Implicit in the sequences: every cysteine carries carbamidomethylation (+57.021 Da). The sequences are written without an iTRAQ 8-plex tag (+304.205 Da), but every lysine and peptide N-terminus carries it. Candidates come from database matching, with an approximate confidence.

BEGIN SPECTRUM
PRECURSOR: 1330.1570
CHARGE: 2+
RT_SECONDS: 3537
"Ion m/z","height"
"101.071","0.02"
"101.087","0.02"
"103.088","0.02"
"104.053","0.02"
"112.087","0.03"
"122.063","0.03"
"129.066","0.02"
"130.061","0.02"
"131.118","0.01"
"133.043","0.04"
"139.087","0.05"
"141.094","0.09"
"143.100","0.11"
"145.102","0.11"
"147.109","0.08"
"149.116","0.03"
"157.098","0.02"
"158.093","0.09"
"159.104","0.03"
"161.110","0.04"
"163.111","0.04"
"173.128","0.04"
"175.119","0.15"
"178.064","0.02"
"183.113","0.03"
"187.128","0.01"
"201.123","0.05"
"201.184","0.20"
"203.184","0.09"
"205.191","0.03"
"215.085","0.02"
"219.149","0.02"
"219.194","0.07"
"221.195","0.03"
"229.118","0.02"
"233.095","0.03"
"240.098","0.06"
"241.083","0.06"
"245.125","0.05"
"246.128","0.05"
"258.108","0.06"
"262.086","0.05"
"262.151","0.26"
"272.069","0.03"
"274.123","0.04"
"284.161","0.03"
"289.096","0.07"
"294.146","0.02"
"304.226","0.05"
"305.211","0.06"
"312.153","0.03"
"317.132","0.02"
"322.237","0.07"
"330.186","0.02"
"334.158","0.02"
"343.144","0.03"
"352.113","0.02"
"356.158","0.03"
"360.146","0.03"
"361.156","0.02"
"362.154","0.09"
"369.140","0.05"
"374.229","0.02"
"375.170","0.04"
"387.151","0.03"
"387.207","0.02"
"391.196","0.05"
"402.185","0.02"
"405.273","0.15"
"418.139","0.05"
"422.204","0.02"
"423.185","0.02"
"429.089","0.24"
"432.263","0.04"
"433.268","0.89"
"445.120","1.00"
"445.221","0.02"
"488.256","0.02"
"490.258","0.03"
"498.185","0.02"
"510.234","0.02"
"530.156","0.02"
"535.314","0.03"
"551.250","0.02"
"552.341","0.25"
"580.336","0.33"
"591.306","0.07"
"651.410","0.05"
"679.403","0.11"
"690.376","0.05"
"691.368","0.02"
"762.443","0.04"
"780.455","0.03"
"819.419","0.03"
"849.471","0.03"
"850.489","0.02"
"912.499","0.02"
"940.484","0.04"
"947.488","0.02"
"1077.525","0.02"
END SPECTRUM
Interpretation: QFVTCILCQEEQEVTVESR (confident, 99%)
Calculated mass: 2658.2936 Da | Mass error: +2.2 ppm | Explained intensity: 46% | Bond coverage: 13 of 18 | Precursor neutral mass: 2658.299 Da | Residues the ladder does not order: I6-E11
Fragment ions: 101.07 imm(Q); 112.09 imm(R-NH3); 133.04 imm(C(cam)); 158.09 y1-NH3; 175.12 y1; 245.13 y2-NH3; 262.15 y2; 305.21 tag ion; 343.14 int VTC-H2O; 361.16 int VTC; 369.14 int QEE-H2O; 375.17 int TCI; 387.15 int QEE; 387.21 int CIL; 391.20 y3; 402.19 int LCQ; 405.27 a1; 418.14 int CQE; 433.27 b1; 488.26 int TCIL; 490.26 y4; 552.34 a2; 580.34 b2; 591.31 y5; 651.41 a3; 679.40 b3; 690.38 y6; 691.37 y6 isotope; 762.44 b4-H2O; 780.46 b4; 819.42 y7; 912.50 a5; 940.48 b5; 947.49 y8

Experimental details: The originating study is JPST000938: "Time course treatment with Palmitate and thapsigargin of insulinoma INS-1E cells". The origin of the sample is Rattus rattus. Experimental condition: material: INS-1E insulinoma cells; strain: INS-1E. Enzymatic digestion was performed using trypsin. Setup: LTQ Orbitrap Velos, HCD.